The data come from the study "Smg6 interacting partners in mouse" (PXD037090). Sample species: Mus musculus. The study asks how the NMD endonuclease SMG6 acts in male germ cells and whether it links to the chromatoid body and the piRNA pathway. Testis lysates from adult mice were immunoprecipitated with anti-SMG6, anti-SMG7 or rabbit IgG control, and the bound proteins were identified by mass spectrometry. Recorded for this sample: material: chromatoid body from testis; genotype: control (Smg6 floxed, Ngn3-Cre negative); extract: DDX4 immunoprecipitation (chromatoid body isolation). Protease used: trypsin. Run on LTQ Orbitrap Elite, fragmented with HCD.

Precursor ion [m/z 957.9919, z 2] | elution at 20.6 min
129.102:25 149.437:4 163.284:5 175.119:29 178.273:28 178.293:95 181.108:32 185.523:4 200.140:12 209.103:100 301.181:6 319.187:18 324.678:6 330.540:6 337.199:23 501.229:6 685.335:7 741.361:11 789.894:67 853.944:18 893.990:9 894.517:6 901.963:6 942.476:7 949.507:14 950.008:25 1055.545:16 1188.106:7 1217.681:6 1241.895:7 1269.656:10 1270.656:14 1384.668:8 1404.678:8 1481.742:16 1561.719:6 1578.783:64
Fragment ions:
175.119  y1
181.108  a2
200.140  internal AK
209.103  b2
319.187  b3-H2O
337.199  b3
685.335  y5
741.361  y12++
789.894  y13++
853.944  y14++
942.476  y7
1055.545  y8
1269.656  y10
1270.656  y10 isotope
1384.668  y11
1481.742  y12
1578.783  y13
Matches: {"HAKPPDVDLKEFFTDR": "confident"}
Elemental formula: C87H131N23O26; Theoretical neutral mass: 1913.9636 Da; Error: +3.0 ppm; Intensity explained: 62%; Cleavages seen: 9 of 15; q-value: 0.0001; Neutral mass: 1913.969 Da; Order taken from the database: H1-A2, V7-D8, K10-E11, F12-D15